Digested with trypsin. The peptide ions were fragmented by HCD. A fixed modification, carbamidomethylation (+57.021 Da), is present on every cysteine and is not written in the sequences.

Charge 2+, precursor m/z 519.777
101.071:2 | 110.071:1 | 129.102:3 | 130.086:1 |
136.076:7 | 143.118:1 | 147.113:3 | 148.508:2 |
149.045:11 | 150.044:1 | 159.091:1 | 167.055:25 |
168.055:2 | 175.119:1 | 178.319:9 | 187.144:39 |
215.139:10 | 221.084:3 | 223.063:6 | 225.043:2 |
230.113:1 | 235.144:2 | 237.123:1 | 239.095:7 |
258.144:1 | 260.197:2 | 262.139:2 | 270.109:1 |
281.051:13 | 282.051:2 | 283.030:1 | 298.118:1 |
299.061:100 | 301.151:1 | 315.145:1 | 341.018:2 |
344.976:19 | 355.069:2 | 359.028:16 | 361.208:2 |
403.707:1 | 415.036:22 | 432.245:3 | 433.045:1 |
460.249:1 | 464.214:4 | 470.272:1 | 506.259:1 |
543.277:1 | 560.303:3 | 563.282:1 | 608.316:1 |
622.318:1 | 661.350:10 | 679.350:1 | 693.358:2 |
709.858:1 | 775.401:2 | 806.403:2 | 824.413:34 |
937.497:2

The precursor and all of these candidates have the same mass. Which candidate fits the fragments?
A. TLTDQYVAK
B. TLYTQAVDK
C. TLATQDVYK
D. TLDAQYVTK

Answer: B
Count the b and y ions that match: 4 for A, 9 for B, 4 for C and 4 for D.

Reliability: 0.99
Fragment annotation: 101.071 Q immonium, 129.102 y(1)-H2O, 130.086 y(1)-NH3, 136.076 Y immonium, 147.113 y(1), 187.144 a(2), 215.139 b(2), 262.139 y(2), 301.151 internal TQA, 361.208 y(3), 403.707 y(7)-H2O++, 432.245 y(4), 460.249 y(8)-H2O++, 464.214 internal YTQA, 506.259 internal LYTQ, 543.277 y(5)-NH3, 560.303 y(5), 661.350 y(6), 806.403 y(7)-H2O, 824.413 y(7), 937.497 y(8)